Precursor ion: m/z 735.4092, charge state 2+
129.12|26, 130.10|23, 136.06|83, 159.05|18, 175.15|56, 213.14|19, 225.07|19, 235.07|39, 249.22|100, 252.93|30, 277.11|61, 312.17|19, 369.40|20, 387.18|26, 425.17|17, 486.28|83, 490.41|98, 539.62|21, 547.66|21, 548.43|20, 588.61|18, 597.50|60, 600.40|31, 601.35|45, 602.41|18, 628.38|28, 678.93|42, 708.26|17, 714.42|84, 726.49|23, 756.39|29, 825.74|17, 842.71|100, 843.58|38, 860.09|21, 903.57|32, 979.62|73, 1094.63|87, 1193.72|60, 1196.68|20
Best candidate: LYVDHQLDVIVR
Confidence: very strong
Theoretical neutral mass: 1468.8038 Da
Matched intensity: 74%
Backbone bonds with an ion: 11 of 11
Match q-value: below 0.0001
Protein: DNA gyrase subunit A (gyrA, P48354)
Location: 365-376
Neutral mass: 1468.804 Da
Fragment ions: 136.06 = Imm-Y, 175.15 = y1+, 249.22 = a2+, 277.11 = b2+, 387.18 = y3+, 486.28 = y4+, 490.41 = y8++, 597.50 = y10++, 601.35 = y5+, 602.41 = y5+ 13C, 628.38 = b5+, 678.93 = y11++, 714.42 = y6+, 726.49 = precursor-H2O++, 756.39 = b6+, 842.71 = y7+, 843.58 = y7+ 13C, 979.62 = y8+, 1094.63 = y9+, 1193.72 = y10+, 1196.68 = b10+

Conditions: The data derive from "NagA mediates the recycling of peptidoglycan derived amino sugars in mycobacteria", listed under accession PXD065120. This sample is of Mycolicibacterium smegmatis origin. Recorded for this sample: material: whole cells; medium: Middlebrook 7H9; time: mid-exponential phase (OD600 0.8); genotype: nagA deletion mutant. Peptides were generated by digestion with trypsin. These spectra were measured on Orbitrap Fusion. Fragments were measured at unit resolution, so match them within 0.5 m/z.